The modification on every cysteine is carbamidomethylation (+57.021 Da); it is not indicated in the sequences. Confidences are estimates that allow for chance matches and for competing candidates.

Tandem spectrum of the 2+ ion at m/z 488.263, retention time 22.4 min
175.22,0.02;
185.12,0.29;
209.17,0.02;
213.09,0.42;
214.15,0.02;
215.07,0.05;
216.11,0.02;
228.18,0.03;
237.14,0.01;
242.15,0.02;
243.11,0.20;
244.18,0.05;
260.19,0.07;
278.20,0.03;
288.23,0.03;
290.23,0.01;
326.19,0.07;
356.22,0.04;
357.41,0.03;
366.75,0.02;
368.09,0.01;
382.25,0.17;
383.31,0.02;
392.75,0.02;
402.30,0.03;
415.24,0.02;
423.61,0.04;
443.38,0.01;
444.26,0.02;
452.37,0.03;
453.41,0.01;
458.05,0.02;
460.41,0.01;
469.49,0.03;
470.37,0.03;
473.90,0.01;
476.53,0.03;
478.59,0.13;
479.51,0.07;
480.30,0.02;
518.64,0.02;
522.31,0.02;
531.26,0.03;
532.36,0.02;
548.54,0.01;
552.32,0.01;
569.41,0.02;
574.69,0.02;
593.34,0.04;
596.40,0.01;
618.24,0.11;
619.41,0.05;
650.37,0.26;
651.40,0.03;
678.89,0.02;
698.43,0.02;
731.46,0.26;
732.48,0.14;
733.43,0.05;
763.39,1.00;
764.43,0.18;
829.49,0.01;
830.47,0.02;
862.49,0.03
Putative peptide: LVLGADEMK
P(correct): 0.99
Not ruled out: none
Mods: none
Elemental formula: C42H74N10O14S
Share of listed intensity explained: 58%
Bonds covered: 6 of 8
From protein: Flagellar attachment zone protein 1 conserved domain-containing protein (TB927.1.4310, Q4GYE7)
Location: 1317-1325
Protein's organism: Trypanosoma brucei
Order not fixed by the main ion series: D6-E7, M8-K9
Assigned peaks:
- 763.39: y7
- 213.09: b2
- 185.12: a2
- 650.37: y6
- 764.43: y7 isotope
- 382.25: y7 2+
- 326.19: b3
- 260.19: y2-H2O
- 593.34: y5
- 651.40: y6 isotope
- 278.20: y2
- 862.49: y8
- 522.31: y4
- 698.43: b7

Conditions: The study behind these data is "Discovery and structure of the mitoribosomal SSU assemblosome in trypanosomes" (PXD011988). organism=Trypanosoma brucei brucei TREU927. Sample details: strain: TREU927; material: affinity-purified mitoribosomal small subunit assembly intermediate. The protein sample was treated with trypsin for digestion. Instrument | LTQ Orbitrap Elite. Fragments were measured at unit resolution, so match them within 0.5 m/z.